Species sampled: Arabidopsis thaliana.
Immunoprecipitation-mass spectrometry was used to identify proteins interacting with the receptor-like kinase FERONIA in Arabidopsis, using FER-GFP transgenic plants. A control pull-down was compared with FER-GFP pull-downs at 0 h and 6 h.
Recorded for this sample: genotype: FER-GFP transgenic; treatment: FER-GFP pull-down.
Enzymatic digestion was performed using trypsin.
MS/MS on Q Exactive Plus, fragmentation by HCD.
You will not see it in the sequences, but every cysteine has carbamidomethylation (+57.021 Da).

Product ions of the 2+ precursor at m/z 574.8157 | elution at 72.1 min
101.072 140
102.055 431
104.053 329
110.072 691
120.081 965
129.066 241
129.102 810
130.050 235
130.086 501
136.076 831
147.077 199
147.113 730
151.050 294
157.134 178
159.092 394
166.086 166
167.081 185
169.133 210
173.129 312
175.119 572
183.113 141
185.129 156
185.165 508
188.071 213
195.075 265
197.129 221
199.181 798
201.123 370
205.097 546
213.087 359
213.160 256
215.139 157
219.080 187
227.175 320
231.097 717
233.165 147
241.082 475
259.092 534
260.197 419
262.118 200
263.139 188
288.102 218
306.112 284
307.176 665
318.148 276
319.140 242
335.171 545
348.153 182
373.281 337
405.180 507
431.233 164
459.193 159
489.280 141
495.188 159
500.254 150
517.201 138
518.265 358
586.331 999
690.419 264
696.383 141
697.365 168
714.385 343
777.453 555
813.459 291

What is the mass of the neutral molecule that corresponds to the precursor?
Taking the proton mass 1.00728 off the m/z and then multiplying by 2 gives 1147.617 Da.

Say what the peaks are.
- y1+, 147.113
- y2+, 260.197
- y3+, 373.281
- y6+, 690.419
- y7+, 777.453
- b2+, 259.092
- y1-H2O+, 129.102
- y1-NH3+, 130.086
- b2-H2O+, 241.082
- a1+, 102.055
- a2+, 231.097
- int. SSM-H2O, 288.102
- int. SSM, 306.112
- int. SMV, 318.148
- int. SSMV, 405.180
- int. SMVL, 431.233
- imm. M, 104.053

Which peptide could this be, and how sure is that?
EEISSMVLIK
Chance of being right: 99%

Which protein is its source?
Heat shock 70 kDa protein 18 (HSP70-18, Q9C7X7), residues 121 to 130 (not unique: other genes encoding it, 8).